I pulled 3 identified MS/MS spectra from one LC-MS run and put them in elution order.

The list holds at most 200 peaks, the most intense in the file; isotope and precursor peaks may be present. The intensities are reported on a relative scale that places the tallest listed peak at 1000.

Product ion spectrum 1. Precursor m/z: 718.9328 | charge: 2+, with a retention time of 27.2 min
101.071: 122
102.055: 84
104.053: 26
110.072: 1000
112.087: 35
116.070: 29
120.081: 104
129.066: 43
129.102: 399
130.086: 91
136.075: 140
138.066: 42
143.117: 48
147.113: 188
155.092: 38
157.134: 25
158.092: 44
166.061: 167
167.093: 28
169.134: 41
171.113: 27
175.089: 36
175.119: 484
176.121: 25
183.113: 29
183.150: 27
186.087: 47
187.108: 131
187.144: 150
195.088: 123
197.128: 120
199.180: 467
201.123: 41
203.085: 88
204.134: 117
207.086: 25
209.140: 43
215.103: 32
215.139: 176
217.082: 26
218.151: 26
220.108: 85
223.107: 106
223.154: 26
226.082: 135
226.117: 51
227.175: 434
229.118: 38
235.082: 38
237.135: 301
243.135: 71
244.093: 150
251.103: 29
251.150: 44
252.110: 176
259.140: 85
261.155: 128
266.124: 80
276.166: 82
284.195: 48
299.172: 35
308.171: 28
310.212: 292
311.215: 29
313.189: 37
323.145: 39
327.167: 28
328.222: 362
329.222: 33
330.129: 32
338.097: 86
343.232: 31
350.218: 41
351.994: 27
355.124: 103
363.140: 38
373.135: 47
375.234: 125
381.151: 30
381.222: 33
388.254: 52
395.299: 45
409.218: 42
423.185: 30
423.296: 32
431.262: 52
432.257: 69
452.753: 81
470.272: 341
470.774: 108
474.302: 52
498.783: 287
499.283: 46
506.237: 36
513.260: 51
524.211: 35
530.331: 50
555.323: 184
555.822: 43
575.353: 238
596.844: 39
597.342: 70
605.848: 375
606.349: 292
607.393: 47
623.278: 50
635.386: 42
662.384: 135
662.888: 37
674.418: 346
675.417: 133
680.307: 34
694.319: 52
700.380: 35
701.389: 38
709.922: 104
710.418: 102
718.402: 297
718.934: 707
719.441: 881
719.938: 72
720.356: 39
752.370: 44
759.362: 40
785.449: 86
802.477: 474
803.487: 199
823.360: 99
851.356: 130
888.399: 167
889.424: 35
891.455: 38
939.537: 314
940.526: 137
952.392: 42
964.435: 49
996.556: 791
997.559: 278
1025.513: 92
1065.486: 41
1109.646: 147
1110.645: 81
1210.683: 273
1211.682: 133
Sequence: LLTLGHQVTVVTR (0.99)
Fragment matches:
ion	m/z
H immonium	110.072
p(2+)+i	719.441
y9	996.556
p(2+)	718.934
y1	175.119
y7	802.477
a2	199.180
b2	227.175
y11(2+)	605.848
b3	328.222
y6	674.418
y8(2+)	470.272
y8	939.537
b3-H2O	310.212
y11(2+)+i	606.349
y9(2+)	498.783
y9+i	997.559
y11	1210.683
y5	575.353
y7+i	803.487
y10(2+)	555.323
internal LT	215.139
internal LT-CO	187.144
y10	1109.646
y12(2+)	662.384
y6+i	675.417
y11+i	1211.682
y3	375.234
internal GH	195.088
Q immonium	101.071
internal LT-H2O	197.128
y8(2+)+i	470.774
p-H2O(2+)	709.922
p-H2O(2+)+i	710.418
y7-NH3	785.449
y2-NH3	259.140
y2	276.166
y10+i	1110.645
internal HQ	266.124
p(2+)+2i	719.938
y4	474.302
internal LG-CO	143.117
a6	607.393
y9(2+)+i	499.283
y1-NH3	158.092
y10(2+)+i	555.822
b6	635.386
internal TLGH	409.218
internal VT	201.123
internal GHQ	323.145
y11-H2O(2+)	596.844
y12(2+)+i	662.888
R-NH3 immonium	112.087
b3+i	329.222
b4-H2O	423.296
internal VT-H2O	183.113
b3-H2O+i	311.215
internal GH-CO	167.093
internal LGH	308.171
internal LG	171.113
y1+i	176.121
Probably co-isolated: VHLADGLGADNKLSEEAMER (3+, m/z 719.02): b2 237.135, b3 350.218, y4 506.237, y7 851.356, y8 964.435

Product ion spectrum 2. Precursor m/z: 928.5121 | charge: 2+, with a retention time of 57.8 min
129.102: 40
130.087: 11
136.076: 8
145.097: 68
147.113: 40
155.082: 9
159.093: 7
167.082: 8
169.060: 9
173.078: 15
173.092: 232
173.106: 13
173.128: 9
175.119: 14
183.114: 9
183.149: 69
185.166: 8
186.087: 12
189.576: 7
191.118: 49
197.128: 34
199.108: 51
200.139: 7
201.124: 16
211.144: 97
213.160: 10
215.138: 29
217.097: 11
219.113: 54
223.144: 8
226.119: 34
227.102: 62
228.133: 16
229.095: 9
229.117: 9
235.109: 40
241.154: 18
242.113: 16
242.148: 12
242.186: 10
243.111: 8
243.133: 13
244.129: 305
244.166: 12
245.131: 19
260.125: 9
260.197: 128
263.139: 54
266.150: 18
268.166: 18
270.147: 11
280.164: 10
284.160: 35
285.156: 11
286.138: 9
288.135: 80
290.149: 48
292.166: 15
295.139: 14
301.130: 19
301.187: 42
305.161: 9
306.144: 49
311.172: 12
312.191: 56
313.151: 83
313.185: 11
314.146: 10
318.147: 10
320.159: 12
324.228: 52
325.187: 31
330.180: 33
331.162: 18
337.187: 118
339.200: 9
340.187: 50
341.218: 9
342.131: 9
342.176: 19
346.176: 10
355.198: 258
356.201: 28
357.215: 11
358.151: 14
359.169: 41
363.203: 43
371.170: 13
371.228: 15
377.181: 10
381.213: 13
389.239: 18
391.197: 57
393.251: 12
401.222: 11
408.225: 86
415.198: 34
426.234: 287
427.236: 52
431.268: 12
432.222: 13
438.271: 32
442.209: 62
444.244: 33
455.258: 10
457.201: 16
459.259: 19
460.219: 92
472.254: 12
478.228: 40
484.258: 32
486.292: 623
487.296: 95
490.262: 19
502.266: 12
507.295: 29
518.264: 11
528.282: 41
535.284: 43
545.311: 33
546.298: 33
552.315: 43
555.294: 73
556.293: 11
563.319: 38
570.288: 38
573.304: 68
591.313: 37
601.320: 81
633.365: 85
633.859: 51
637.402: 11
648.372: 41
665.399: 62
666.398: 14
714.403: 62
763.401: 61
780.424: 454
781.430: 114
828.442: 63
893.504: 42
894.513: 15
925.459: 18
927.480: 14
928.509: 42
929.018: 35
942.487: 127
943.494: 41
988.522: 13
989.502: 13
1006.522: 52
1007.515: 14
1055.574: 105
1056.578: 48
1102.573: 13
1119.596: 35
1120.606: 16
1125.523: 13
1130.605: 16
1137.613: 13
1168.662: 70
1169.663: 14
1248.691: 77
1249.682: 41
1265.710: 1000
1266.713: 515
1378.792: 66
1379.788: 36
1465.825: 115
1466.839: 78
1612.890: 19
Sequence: TAAFSLPLLNNLDPELK (0.99)
Fragment matches:
ion	m/z
y11	1265.710
y4	486.292
y11+i	1266.713
b3	244.129
b2	173.092
y2	260.197
y8	942.487
y13	1465.825
y9	1055.574
internal LP	211.144
y4+i	487.296
b5-H2O	460.219
y5	601.320
internal AFS-H2O	288.135
y13+i	1466.839
y11-NH3	1248.691
y10	1168.662
internal LP-CO	183.149
a2	145.097
b6-H2O	573.304
y12	1378.792
y7	828.442
y6	714.403
internal PLLNNL	665.399
internal PE	227.102
b4	391.197
internal AF	219.113
internal LPL	324.228
internal PE-CO	199.108
internal PEL	340.187
internal AF-CO	191.118
internal AFS	306.144
internal AAF	290.149
y9+i	1056.578
internal PLLNN	552.315
a4	363.203
p(2+)	928.509
y8+i	943.494
internal FS	235.109
b5	478.228
y1	147.113
y1-H2O	129.102
a6	563.319
b6	591.313
y12+i	1379.788
p(2+)+i	929.018
b3-H2O	226.119
internal PLLN	438.271
internal EL-CO	215.138
internal LNN	342.176
b3+i	245.131
y14	1612.890
y8-NH3	925.459
y3	389.239
internal NNLD	457.201
internal SL	201.124
internal LN	228.133
y3-H2O	371.228
internal PLLNNL+i	666.398
y10+i	1169.663
internal EL	243.133
y1-NH3	130.087
internal FS-H2O	217.097
internal LLNN	455.258
y2-H2O	242.186
internal AAFS	377.181
internal LLN	341.218
internal SL-CO	173.128
internal DPE	342.131
internal LD	229.117
internal SL-H2O	183.114
b2-H2O	155.082
internal NN	229.095
internal LN-CO	200.139

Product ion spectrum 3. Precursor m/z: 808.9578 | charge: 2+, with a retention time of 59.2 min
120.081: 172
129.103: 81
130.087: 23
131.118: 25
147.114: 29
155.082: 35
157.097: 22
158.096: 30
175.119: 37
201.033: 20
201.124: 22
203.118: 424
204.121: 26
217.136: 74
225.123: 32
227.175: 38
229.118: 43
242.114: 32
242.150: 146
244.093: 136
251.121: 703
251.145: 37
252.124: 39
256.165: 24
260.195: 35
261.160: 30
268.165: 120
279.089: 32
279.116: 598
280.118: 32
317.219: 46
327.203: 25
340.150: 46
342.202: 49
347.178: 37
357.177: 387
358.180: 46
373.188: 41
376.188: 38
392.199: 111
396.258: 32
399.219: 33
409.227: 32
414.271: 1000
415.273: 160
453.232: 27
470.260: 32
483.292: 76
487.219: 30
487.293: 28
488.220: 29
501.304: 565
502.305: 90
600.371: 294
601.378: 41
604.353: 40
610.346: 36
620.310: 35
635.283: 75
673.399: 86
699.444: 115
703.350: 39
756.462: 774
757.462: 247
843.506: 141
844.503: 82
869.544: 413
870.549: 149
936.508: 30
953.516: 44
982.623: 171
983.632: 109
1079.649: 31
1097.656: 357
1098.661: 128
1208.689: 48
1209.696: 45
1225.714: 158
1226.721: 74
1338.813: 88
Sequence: FMLQDLLGVVSPGLK (0.99)
Fragment matches:
ion	m/z
y4	414.271
y8	756.462
a2	251.121
b2	279.116
y5	501.304
y9	869.544
internal LQD	357.177
y11	1097.656
y6	600.371
y8+i	757.462
F immonium	120.081
y10	982.623
y4+i	415.273
y12	1225.714
y9+i	870.549
internal LQ	242.150
internal QD	244.093
y11+i	1098.661
internal PGL	268.165
y7	699.444
b3	392.199
y10+i	983.632
y5+i	502.305
y13	1338.813
y1-H2O	129.103
y5-H2O	483.292
b5	635.283
y12+i	1226.721
internal DLL	342.202
y12-NH3	1208.689
internal LQD+i	358.180
y3	317.219
y12-NH3+i	1209.696
internal DL	229.118
y6+i	601.378
internal MLQ	373.188
y12-H2O(2+)	604.353
a2+i	252.124
internal LL	227.175
internal PG	155.082
y2	260.195
y4-H2O	396.258
internal SPG	242.114
internal LQDL	470.260
b2+i	280.118
y11-H2O	1079.649
internal MLQD	488.220
y1	147.114
internal GVV	256.165
y1-NH3	130.087
internal GV	157.097
internal DL-CO	201.124

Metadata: Sampled organism(s): Salmonella enterica subsp. enterica serovar Cerro. Streptavidin bead pull-down with biotinylated DNA probes, SDS-PAGE, in-gel trypsin digestion, Strata X desalting, nano-LC C18 (44 min gradient), Q Exactive HCD MS/MS, Mascot search. Sample conditions: strain: Cerro 87; material: cell lysate pull-down; medium: LB; treatment: PT-modified DNA probe B12 pull-down. The digestion used trypsin. The spectra were recorded on Q Exactive.